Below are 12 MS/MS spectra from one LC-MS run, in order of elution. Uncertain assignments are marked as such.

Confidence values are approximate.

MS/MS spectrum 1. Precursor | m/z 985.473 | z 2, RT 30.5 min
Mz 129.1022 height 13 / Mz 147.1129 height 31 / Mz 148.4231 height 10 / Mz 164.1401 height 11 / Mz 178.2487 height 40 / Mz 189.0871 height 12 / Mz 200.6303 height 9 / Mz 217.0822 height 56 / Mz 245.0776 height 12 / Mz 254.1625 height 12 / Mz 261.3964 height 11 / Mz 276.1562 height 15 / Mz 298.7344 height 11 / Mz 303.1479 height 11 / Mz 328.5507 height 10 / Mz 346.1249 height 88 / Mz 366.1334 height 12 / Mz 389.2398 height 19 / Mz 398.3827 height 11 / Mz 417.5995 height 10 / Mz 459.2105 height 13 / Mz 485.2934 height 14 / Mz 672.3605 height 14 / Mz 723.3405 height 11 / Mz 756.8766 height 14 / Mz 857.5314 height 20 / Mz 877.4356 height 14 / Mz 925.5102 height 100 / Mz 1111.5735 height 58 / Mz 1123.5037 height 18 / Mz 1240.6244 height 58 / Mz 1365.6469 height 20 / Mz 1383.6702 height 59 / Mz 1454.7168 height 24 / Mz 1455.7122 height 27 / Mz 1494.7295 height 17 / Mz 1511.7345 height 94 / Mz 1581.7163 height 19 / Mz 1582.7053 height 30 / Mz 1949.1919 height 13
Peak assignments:
y1: 147.1129
y2: 276.1562
y3: 389.2398
y6: 672.3605
y8: 925.5102
y10: 1111.5735
y11: 1240.6244
y12: 1383.6702
y13: 1454.7168
y14: 1511.7345
y16^2: 877.4356
b2: 217.0822
b3: 346.1249
b4: 459.2105
b15: 1581.7163
y1-18: 129.1022
a2: 189.0871
int(DE): 245.0776
int(PR): 254.1625
y13 isotope: 1455.7122
Ranking:
1. TDELGAE(me)EGEPRPADIEK | highly likely
Calculated mass: 1968.9276 Da | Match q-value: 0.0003 | Order not shown by the fragments: T1-D2, G9-E10, P11-R12, P13-D15

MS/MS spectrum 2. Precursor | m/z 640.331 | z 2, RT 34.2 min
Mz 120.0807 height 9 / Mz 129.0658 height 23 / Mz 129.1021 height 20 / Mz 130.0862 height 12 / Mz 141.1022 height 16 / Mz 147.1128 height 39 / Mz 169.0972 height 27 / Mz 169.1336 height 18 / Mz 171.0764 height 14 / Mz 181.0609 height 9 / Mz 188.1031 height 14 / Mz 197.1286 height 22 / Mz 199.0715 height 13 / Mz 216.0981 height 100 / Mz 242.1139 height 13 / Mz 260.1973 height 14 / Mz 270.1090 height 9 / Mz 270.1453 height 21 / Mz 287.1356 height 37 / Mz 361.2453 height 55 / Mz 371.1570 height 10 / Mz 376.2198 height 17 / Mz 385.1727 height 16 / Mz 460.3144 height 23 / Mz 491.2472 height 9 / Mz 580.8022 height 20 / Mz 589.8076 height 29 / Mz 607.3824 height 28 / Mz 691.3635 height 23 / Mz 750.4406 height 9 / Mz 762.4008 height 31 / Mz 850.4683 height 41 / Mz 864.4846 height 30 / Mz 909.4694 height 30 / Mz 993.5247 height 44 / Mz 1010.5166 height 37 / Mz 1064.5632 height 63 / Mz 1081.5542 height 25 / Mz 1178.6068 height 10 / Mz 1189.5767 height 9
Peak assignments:
y1: 147.1128
y2: 260.1973
y3: 361.2453
y4: 460.3144
y5: 607.3824
y6: 750.4406
y7: 864.4846
y8: 993.5247
y9: 1064.5632
y10: 1178.6068
y10^2: 589.8076
b2: 216.0981
b3: 287.1356
y1-18: 129.1021
y1-17: 130.0862
y10-18^2: 580.8022
b2-17: 199.0715
b3-17: 270.1090
a2: 188.1031
int(E(me)FVT): 491.2472
imm F: 120.0807
Ranking:
1. TNAENE(me)FVTIK | highly likely
Calculated mass: 1278.6456 Da | From protein: Keratin, type II cytoskeletal 1 (KRT1, P04264) | Location: 278-288 | Order not shown by the fragments: none

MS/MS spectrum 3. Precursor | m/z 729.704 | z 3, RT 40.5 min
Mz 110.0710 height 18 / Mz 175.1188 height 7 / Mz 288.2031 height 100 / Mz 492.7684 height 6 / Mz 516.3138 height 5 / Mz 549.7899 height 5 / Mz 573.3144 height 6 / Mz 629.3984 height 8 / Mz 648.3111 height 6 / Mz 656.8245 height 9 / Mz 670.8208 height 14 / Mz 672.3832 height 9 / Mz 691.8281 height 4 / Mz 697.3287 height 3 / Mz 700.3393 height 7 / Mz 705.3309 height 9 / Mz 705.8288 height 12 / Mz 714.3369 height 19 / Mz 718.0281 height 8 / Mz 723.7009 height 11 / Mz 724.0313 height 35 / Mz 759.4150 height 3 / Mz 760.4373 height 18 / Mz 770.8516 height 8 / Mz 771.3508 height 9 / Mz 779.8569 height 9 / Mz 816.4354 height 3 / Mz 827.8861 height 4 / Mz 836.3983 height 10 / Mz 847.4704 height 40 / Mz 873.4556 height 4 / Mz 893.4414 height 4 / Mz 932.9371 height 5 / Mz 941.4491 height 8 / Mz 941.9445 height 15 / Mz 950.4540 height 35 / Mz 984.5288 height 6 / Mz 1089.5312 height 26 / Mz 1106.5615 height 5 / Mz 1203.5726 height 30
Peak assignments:
y1: 175.1188
y2: 288.2031
y4: 516.3138
y5: 629.3984
y6: 760.4373
y7: 847.4704
y8: 984.5288
y8^2: 492.7684
y9^2: 549.7899
b5: 573.3144
b6: 672.3832
b7: 759.4150
b8: 816.4354
b9: 873.4556
b11: 1089.5312
b12: 1203.5726
b13^2: 670.8208
b14^2: 714.3369
b15^2: 779.8569
b16^2: 836.3983
b18^2: 950.4540
b14-18^2: 705.3309
b14-17^2: 705.8288
b15-18^2: 770.8516
b15-17^2: 771.3508
b16-17^2: 827.8861
b18-18^2: 941.4491
b18-17^2: 941.9445
precursor-18^3: 723.7009
precursor-17^3: 724.0313
imm H: 110.0710
Ranking:
1. (+26)-RGYGIVSGGTDNHSMLLDLR | about even

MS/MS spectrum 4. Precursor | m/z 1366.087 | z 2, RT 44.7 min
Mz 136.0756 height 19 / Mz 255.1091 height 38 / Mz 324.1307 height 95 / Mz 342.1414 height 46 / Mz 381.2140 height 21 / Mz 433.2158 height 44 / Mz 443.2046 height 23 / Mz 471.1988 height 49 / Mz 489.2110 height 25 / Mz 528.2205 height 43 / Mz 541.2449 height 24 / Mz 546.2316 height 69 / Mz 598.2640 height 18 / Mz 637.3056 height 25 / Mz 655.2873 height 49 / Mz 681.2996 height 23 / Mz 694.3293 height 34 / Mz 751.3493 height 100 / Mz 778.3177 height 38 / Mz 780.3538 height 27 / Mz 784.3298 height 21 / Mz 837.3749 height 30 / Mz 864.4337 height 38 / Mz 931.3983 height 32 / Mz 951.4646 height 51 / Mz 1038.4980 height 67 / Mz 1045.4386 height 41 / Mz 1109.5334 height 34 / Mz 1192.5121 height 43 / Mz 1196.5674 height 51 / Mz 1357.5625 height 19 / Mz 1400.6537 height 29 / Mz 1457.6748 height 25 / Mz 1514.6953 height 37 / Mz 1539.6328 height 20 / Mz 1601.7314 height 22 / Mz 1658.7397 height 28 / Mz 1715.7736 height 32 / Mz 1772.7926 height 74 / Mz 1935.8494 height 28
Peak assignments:
y5: 433.2158
y7: 637.3056
y8: 694.3293
y9: 751.3493
y10: 864.4337
y11: 951.4646
y12: 1038.4980
y13: 1109.5334
y14: 1196.5674
y16: 1400.6537
y17: 1457.6748
y18: 1514.6953
y19: 1601.7314
y20: 1658.7397
y21: 1715.7736
y22: 1772.7926
y23: 1935.8494
b4: 255.1091
b5: 342.1414
b6: 489.2110
b7: 546.2316
b5-18: 324.1307
b6-18: 471.1988
b7-18: 528.2205
b9-18: 778.3177
imm Y: 136.0756
Ranking:
1. (+26)-GGGGSFGYSYGGGSGGGFSASSLGGGFGGGSR | highly likely
Calculated mass: 2730.1695 Da | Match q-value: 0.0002 | From protein: Keratin, type I cytoskeletal 9 (KRT9, P35527) | Location: 64-95 | Order not shown by the fragments: G1-G4, Y8-S9, G17-F18, G26-F27, G28-R32

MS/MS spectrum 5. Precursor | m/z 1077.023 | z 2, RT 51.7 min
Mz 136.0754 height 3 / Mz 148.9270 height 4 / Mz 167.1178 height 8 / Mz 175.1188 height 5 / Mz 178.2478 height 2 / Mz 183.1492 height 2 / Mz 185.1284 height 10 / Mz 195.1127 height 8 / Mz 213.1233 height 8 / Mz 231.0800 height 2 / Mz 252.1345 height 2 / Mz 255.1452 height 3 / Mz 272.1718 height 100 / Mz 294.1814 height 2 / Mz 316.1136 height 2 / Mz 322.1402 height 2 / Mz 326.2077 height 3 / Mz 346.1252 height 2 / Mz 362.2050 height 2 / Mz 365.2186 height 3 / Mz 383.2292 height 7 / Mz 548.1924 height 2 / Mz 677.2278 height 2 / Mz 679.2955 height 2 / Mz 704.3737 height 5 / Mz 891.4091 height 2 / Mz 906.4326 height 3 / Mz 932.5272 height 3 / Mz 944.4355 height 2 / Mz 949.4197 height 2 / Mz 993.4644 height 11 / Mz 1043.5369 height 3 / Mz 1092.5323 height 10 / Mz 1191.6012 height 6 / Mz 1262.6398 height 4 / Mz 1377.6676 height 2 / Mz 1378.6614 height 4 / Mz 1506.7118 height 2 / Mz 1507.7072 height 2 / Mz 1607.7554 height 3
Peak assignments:
y1: 175.1188
y2: 272.1718
y6: 704.3737
y8: 906.4326
y9: 993.4644
y10: 1092.5323
y11: 1191.6012
y12: 1262.6398
y13: 1377.6676
y14: 1506.7118
y15: 1607.7554
b2: 213.1233
b3: 326.2077
b4: 383.2292
b8: 891.4091
y2-17: 255.1452
b2-18: 195.1127
b4-18: 365.2186
b9-18: 944.4355
a2: 185.1284
int(EDA): 316.1136
int(GYT): 322.1402
int(TED): 346.1252
imm Y: 136.0754
y13 isotope: 1378.6614
y14 isotope: 1507.7072
Ranking:
1. (ac)-GILGYTEDAVVSSDFLGDPR | highly likely
Calculated mass: 2152.0324 Da | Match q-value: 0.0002 | Order not shown by the fragments: G1-I2, S13-D14, F15-D18

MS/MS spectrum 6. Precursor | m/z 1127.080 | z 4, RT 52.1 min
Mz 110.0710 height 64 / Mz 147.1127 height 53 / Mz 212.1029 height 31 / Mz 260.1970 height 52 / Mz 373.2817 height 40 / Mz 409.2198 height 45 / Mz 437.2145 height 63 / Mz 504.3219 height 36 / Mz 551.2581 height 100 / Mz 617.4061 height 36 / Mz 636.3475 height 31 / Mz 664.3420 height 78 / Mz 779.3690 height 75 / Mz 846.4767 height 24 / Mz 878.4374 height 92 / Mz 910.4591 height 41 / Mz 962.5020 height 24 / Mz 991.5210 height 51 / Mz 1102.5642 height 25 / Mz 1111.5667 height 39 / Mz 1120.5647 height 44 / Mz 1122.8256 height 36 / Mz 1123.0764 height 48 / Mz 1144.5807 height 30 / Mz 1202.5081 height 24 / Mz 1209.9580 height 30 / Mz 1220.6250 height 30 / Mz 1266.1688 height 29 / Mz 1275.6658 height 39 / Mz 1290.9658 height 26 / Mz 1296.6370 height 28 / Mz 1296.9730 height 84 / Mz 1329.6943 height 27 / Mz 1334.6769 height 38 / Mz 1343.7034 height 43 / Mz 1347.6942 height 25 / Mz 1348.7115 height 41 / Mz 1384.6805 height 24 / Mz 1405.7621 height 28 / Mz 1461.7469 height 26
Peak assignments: no assignments
Ranking: no reliable match

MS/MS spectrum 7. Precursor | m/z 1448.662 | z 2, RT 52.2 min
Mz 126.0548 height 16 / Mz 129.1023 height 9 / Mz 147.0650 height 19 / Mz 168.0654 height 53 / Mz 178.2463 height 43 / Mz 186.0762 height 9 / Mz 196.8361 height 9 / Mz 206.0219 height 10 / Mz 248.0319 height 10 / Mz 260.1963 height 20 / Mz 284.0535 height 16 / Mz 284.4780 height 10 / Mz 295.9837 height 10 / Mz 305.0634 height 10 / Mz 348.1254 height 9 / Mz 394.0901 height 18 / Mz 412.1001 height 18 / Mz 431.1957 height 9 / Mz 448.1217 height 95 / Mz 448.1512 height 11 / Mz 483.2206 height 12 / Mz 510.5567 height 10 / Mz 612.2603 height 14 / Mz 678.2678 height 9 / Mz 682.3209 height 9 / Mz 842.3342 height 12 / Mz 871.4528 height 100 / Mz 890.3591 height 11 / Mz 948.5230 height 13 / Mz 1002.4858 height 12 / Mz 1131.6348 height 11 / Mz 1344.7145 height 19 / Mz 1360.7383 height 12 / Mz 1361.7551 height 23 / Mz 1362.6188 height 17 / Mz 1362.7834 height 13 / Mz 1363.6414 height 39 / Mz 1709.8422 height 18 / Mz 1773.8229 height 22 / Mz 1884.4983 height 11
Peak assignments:
y2: 260.1963
y8: 871.4528
y9: 1002.4858
y16: 1773.8229
b3: 348.1254
y1-18: 129.1023
y16-64: 1709.8422
int(C(cam)TGE): 448.1512
int(PGDNV): 483.2206
int(PGDNVE): 612.2603
Ranking:
1. TMDC(cam)TGEITLPEGIEM(ox)VMPGDNVEIK selected as M+1 | about even

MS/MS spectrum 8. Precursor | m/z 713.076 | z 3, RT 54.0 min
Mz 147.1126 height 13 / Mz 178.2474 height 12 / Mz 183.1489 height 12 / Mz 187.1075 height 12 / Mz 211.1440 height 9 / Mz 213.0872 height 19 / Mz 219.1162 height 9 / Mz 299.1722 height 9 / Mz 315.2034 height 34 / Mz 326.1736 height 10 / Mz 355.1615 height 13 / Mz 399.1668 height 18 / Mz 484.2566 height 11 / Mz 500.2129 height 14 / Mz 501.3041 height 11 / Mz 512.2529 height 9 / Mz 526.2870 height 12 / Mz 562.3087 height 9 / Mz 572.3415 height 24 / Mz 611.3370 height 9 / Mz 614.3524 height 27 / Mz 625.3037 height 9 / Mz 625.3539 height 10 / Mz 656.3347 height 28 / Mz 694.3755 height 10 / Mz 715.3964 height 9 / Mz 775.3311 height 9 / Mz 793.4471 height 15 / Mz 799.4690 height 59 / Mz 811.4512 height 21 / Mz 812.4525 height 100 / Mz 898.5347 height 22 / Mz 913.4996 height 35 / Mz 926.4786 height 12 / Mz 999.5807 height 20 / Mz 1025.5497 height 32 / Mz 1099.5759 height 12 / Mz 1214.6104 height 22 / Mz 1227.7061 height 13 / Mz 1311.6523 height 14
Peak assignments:
y1: 147.1126
y3: 315.2034
y4: 501.3041
y5: 572.3415
y7: 799.4690
y8: 898.5347
y9: 999.5807
y11: 1227.7061
y11^2: 614.3524
b5: 526.2870
b6: 625.3539
b8: 811.4512
b10: 1025.5497
b7-18: 694.3755
b8-18: 793.4471
int(VS): 187.1075
int(NLA): 299.1722
Ranking:
1. VPTLDVSVVDLTVNLAK(cm)PAK | more likely than not

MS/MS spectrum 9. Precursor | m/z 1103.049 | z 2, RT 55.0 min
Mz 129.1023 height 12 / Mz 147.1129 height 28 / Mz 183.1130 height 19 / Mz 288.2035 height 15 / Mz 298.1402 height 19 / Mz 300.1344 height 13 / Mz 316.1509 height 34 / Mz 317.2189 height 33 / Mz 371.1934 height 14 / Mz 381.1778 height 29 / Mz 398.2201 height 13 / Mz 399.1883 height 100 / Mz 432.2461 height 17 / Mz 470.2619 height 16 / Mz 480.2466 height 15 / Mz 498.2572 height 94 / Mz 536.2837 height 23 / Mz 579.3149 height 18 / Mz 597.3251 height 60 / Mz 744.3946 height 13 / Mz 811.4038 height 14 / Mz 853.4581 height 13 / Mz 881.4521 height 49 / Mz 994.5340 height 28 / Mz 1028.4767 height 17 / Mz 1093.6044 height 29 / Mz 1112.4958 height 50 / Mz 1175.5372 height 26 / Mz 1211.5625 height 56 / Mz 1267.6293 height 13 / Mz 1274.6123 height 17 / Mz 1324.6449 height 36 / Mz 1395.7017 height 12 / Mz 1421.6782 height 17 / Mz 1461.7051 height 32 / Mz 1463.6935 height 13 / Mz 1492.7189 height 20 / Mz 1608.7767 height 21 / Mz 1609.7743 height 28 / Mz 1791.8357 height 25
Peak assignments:
y1: 147.1129
y3: 317.2189
y4: 432.2461
y5: 579.3149
y7: 811.4038
y10: 1112.4958
y11: 1211.5625
y12: 1324.6449
y13: 1461.7051
y14: 1608.7767
b2: 183.1130
b4: 399.1883
b5: 498.2572
b6: 597.3251
b7: 744.3946
b8: 881.4521
b9: 994.5340
b10: 1093.6044
y1-18: 129.1023
b4-18: 381.1778
b5-18: 480.2466
a4: 371.1934
a5: 470.2619
a8: 853.4581
int(SEV-18): 298.1402
int(SEV): 316.1509
int(FHI): 398.2201
y14 isotope: 1609.7743
Ranking:
1. (+26)-VGSEVVFHIVGEDMTFDGIK | highly likely
Calculated mass: 2204.0824 Da | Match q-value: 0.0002 | Order not shown by the fragments: V1-G2, S3-E4, G11-D13, M14-T15, G18-I19

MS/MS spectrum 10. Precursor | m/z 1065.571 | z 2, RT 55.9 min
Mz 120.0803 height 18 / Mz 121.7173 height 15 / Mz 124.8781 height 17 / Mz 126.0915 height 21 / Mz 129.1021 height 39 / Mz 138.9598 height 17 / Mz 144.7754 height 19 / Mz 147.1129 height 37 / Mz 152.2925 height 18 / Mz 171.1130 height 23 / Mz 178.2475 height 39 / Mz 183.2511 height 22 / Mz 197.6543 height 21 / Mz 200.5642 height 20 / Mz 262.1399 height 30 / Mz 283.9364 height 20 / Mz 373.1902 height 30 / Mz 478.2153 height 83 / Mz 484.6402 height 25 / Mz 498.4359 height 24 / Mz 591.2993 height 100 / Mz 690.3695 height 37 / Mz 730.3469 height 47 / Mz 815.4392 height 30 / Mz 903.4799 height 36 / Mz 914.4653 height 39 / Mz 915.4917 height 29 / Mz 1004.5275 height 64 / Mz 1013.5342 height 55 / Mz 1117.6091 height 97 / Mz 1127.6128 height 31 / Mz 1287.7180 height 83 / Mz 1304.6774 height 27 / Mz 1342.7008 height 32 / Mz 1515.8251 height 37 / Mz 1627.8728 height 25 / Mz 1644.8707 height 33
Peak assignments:
y1: 147.1129
y2: 262.1399
y4: 478.2153
y5: 591.2993
y6: 690.3695
y9: 903.4799
y10: 1004.5275
y11: 1117.6091
y13: 1287.7180
y15: 1515.8251
y16: 1644.8707
b1: 171.1130
b3: 373.1902
b6: 730.3469
b8: 914.4653
b9: 1013.5342
y1-18: 129.1021
Ranking:
1. (ac)-KAMLEDIAVLTGGVVISEDK | more likely than not

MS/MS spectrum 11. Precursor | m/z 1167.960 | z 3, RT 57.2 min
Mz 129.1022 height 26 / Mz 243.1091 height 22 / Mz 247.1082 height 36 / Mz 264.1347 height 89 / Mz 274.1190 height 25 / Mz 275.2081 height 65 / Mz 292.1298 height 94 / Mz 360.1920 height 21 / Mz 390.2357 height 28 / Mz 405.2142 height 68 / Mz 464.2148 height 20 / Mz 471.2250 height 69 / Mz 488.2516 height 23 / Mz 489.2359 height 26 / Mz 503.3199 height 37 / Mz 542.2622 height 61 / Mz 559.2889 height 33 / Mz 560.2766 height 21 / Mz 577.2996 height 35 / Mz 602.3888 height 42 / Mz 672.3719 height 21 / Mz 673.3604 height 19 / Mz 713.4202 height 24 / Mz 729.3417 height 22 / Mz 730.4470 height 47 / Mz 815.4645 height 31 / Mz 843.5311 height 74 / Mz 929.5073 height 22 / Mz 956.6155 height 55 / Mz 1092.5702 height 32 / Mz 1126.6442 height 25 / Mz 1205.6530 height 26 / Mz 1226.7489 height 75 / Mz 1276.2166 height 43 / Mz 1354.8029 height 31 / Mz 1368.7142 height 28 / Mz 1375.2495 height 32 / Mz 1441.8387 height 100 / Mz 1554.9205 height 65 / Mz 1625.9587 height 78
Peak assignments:
y2: 275.2081
y3: 390.2357
y4: 503.3199
y5: 602.3888
y6: 730.4470
y7: 843.5311
y8: 956.6155
y11: 1226.7489
y12: 1354.8029
y13: 1441.8387
y14: 1554.9205
y15: 1625.9587
y21^2: 1126.6442
y24^2: 1276.2166
b2: 292.1298
b3: 405.2142
b5: 577.2996
y1-18: 129.1022
y6-17: 713.4202
b2-18: 274.1190
b4-18: 488.2516
b4-17: 489.2359
b5-18: 559.2889
b5-17: 560.2766
b6-18: 672.3719
b6-17: 673.3604
a2: 264.1347
int(QN): 243.1091
Ranking:
1. QYITAIM(ox)NGELN(deam)GVQNLALSQGNVILQVLDKK | more likely than not
2. QYITAIM(ox)NGELNGVQN(deam)LALSQGNVILQVLDKK | less likely
3. QYITAIM(ox)NGELNGVQ(deam)NLALSQGNVILQVLDKK | less likely
From protein: Peptidylprolyl isomerase (CTM53_08915, A0AAJ3RP17) | Location: 426-457

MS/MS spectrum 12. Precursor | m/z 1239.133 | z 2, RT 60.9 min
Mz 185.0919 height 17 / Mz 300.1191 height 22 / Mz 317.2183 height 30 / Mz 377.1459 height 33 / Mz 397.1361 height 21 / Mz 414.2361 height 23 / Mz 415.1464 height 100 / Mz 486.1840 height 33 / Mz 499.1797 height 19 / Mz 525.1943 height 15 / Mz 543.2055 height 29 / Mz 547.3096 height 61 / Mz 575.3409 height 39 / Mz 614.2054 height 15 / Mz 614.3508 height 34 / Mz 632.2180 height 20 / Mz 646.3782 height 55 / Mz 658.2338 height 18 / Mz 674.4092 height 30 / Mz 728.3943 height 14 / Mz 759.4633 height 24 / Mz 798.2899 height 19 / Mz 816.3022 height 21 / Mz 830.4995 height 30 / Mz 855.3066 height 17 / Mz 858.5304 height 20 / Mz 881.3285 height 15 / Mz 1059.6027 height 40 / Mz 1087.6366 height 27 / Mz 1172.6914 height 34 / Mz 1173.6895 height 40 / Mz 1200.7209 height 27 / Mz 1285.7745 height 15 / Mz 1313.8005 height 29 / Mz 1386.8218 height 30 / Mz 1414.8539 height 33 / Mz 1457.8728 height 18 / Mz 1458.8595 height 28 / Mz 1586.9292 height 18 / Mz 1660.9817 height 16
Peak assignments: no assignments
Ranking: no reliable match

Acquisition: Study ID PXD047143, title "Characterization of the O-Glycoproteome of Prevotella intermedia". The specimen is from Prevotella intermedia ATCC 25611 = DSM 20706. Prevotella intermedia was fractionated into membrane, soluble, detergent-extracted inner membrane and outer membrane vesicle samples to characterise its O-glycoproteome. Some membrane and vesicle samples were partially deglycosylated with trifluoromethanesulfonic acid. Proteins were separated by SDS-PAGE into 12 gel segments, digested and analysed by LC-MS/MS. The enzyme used for digestion was trypsin. Acquisition was done on Orbitrap Fusion Lumos.